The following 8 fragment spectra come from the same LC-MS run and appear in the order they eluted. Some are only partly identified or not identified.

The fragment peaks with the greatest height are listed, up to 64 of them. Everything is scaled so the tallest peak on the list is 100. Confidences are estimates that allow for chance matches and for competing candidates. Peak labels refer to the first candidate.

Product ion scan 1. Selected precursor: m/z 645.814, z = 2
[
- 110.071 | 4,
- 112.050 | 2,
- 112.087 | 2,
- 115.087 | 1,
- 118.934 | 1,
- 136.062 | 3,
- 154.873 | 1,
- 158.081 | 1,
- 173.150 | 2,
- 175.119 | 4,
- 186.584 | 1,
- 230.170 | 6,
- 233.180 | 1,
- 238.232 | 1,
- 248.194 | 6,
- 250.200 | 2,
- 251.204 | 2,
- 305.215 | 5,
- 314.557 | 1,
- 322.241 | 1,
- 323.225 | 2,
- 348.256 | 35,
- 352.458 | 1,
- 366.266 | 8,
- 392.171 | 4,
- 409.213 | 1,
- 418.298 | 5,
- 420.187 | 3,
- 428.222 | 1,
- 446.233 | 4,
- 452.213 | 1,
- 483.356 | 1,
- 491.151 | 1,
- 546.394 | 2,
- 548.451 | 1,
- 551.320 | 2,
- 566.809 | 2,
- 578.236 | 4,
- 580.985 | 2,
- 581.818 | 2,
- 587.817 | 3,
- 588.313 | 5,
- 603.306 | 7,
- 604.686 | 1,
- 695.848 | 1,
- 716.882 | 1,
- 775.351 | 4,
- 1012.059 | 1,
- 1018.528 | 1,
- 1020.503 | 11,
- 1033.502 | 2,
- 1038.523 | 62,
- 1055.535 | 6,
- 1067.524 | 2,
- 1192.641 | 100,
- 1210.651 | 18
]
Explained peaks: no ion series assigned
Peptide call: no confident match

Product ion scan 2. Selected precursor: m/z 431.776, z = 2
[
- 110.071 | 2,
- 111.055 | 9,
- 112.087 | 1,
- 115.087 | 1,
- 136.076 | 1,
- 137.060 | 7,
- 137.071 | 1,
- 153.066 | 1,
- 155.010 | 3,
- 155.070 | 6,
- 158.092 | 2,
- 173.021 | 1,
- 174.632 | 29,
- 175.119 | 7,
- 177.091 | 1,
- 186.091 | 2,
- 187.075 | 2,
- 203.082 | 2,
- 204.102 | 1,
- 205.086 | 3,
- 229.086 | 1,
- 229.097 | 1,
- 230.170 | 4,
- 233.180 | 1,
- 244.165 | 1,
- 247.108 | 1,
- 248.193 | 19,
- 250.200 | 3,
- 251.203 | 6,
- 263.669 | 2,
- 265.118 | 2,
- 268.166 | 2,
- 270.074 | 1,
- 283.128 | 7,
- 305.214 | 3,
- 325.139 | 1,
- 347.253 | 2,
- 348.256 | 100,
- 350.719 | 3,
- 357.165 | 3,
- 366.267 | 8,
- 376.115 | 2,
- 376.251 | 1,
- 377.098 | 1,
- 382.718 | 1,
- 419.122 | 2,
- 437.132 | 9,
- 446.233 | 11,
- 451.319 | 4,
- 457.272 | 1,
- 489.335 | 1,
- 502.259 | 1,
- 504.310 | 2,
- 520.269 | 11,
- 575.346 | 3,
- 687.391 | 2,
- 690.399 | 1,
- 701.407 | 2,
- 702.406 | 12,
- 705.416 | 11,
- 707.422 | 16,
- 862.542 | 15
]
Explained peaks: no ion series assigned
Peptide call: unknown

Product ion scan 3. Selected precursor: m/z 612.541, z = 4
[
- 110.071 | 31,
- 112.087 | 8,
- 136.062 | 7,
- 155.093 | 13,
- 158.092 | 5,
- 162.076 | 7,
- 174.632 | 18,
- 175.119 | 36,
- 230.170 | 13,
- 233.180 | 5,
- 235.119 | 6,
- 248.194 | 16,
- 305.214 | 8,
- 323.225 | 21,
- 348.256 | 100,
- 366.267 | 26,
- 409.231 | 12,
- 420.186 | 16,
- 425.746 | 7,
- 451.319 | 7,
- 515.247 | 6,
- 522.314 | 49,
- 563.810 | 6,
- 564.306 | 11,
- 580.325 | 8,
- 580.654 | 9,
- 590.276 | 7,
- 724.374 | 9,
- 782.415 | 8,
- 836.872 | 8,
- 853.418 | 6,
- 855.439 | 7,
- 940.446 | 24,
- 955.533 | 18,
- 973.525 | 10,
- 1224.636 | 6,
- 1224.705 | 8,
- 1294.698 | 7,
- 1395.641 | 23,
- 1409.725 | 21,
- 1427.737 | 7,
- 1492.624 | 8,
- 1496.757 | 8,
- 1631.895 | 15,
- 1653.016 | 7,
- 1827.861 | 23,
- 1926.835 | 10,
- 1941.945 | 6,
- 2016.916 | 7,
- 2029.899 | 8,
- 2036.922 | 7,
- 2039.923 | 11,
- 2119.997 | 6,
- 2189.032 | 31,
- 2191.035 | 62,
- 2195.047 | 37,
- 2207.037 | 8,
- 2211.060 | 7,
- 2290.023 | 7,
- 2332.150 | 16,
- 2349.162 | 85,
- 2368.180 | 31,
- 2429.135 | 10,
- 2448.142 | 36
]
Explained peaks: no ion series assigned
Peptide call: not identified

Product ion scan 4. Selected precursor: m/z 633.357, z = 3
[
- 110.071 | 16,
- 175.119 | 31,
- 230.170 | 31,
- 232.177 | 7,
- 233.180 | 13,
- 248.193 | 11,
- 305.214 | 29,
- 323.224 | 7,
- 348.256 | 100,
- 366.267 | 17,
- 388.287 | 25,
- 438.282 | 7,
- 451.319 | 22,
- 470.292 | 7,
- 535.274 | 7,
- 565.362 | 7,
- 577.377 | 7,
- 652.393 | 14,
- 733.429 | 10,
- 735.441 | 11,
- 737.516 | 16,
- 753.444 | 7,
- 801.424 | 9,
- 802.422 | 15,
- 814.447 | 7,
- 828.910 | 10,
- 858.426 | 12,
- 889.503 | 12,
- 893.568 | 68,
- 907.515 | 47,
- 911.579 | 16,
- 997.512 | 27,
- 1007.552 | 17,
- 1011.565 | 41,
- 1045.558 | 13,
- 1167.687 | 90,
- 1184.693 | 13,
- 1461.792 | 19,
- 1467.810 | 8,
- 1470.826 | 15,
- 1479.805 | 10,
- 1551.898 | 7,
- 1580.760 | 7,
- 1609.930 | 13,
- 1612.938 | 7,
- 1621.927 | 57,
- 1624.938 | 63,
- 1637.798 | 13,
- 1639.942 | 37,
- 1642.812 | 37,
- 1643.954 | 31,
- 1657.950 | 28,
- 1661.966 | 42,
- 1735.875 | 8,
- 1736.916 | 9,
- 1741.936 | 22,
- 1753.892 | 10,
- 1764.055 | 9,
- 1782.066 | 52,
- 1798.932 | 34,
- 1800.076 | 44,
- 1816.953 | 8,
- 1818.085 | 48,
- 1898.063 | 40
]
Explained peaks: b3-H3PO4 = 893.568; y6 = 907.515; parent = 1898.063; whole tag = 305.214; y1 = 451.319; b1 = 737.516; y3 = 652.393; y6-H2O = 889.503; y2 = 565.362; y4 = 753.444
Peptide call: [TMTpro]-K[TMTpro]SS[Phospho]PGTSNK[TMTpro]
How sure: 80%

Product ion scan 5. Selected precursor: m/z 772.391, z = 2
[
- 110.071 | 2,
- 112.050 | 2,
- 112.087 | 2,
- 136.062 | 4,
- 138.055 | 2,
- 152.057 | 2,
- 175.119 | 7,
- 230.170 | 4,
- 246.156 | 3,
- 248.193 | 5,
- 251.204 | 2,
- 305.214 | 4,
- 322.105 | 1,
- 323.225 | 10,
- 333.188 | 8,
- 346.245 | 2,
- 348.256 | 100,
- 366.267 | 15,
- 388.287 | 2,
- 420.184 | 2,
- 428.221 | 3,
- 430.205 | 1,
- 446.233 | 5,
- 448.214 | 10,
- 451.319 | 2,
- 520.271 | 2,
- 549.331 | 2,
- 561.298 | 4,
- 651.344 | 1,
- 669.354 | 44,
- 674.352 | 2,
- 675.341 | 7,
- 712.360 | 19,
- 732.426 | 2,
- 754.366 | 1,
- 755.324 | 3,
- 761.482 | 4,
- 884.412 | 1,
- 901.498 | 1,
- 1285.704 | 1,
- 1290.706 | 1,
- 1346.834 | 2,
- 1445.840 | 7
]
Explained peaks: no ion series assigned
Peptide call: unassigned

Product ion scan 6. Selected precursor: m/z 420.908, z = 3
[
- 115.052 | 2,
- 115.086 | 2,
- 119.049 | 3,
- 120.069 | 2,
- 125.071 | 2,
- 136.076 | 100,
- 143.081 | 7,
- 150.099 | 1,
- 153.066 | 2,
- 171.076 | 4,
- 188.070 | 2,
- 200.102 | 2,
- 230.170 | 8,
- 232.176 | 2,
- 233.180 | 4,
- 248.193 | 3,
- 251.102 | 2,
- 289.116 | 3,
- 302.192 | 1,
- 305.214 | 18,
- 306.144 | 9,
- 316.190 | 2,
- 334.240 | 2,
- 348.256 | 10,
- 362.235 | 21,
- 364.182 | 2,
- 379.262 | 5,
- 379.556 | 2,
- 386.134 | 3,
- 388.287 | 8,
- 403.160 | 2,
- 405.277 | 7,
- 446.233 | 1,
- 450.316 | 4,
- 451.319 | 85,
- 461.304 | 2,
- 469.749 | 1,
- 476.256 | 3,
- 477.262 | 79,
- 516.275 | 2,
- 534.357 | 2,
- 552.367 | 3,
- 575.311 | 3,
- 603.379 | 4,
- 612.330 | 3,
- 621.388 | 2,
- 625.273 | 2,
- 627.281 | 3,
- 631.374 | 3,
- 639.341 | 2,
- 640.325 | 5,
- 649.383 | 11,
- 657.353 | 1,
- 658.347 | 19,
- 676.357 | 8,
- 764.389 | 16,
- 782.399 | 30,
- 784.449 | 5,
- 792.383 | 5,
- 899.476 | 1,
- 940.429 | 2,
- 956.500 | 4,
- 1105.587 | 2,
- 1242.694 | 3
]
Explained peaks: no ion series assigned
Peptide call: unidentified

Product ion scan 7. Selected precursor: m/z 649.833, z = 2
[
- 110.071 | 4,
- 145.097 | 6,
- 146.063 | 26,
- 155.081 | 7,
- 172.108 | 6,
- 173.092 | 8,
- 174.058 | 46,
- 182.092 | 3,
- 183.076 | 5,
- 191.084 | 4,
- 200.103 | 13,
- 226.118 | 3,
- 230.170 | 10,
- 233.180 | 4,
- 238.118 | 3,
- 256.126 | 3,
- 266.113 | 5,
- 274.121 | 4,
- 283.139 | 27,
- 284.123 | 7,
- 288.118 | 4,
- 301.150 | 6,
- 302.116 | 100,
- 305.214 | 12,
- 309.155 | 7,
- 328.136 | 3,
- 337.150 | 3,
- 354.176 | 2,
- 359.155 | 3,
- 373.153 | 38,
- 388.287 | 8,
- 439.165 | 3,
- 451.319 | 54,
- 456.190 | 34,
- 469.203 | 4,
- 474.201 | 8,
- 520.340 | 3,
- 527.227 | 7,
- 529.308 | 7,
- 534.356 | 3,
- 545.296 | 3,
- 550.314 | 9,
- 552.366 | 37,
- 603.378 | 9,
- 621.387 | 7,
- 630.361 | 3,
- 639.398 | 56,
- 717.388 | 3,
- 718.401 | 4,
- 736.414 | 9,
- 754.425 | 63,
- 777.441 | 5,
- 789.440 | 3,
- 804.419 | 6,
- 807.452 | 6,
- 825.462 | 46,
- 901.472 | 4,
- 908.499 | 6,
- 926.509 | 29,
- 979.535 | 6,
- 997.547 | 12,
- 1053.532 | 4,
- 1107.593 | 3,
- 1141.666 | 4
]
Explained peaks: b2 = 302.116; y4 = 754.425; y3 = 639.398; y1 = 451.319; y5 = 825.462; b1 = 174.058; b3 = 373.153; y2 = 552.366; b4-H2O = 456.190; y6 = 926.509; internal-QAT-H2O = 283.139; a1 = 146.063; internal-QA = 200.103; y7 = 997.547; whole tag = 305.214; y4-H2O = 736.414; internal-AT = 173.092; b4 = 474.201; internal-AT-H2O = 155.081; b5-H2O = 527.227; y3-H2O = 621.387; y5-H2O = 807.452; y7-H2O = 979.535; internal-QA-CO = 172.108; internal-AT-CO = 145.097; internal-QAT = 301.150; y6-H2O = 908.499; internal-TAD = 288.118; a2 = 274.121; y8-H2O = 1107.593; y2-H2O = 534.356; internal-ATAD = 359.155
Peptide call: [Acetyl]-MQATADSTK[TMTpro]
How sure: 99%

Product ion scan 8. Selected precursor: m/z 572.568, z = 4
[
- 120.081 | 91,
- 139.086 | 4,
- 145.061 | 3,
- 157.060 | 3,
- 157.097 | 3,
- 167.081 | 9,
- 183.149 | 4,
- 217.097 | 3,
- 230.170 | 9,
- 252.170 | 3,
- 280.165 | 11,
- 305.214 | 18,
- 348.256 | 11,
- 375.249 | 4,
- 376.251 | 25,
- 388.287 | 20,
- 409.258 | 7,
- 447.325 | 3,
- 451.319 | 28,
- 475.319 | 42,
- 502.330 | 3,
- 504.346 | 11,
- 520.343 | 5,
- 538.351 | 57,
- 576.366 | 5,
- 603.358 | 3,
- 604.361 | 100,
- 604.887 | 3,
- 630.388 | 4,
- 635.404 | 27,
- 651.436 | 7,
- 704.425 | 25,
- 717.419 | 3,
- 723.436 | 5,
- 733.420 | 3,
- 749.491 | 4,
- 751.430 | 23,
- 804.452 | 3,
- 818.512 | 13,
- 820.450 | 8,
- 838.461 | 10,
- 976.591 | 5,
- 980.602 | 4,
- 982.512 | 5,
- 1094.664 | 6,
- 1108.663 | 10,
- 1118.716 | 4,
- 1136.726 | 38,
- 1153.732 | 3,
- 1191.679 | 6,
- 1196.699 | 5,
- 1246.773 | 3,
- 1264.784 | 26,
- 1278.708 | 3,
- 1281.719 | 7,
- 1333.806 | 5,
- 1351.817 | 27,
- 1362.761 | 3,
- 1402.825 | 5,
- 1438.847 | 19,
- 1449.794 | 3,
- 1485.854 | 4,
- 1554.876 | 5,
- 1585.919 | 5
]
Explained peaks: b3 = 604.361; immonium F = 120.081; y2 = 538.351; b2 = 475.319; y5-H3PO4 = 1136.726; y1 = 451.319; y8-H3PO4 = 1351.817; y3 = 635.404; y7-H3PO4 = 1264.784; b1 = 376.251; y4-H3PO4 = 704.425; b4 = 751.430; y9-H3PO4 = 1438.847; whole tag = 305.214; a1 = 348.256; internal-AK[TMTpro] = 504.346; b5 = 838.461; b5-H2O = 820.450; a3 = 576.366; b10-H3PO4 = 1554.876; a4 = 723.436; y2-H2O = 520.343; y10-H3PO4 = 1585.919; b7 = 982.512; b9 = 1485.854; a2 = 447.325; b4-H2O = 733.420; y8 = 1449.794; y7 = 1362.761; internal-SG = 145.061
Peptide call: [TMTpro]-AVEFSSGAK[TMTpro]S[Phospho]PSK[TMTpro]
How sure: 99%

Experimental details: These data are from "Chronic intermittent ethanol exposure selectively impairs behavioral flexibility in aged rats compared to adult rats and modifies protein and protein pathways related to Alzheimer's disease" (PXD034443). Material from Rattus norvegicus was analysed. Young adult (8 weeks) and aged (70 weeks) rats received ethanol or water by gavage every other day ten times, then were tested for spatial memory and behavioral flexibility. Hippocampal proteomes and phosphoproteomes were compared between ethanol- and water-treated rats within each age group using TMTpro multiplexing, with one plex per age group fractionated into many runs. The sample: material: hippocampus; time: aged (70 weeks old at start); extract: phosphopeptide enrichment; tmt mix: ethanol gavage and water gavage rats; fraction: 5. Enzymatic digestion was performed using trypsin. Spectrometer: Q Exactive HF.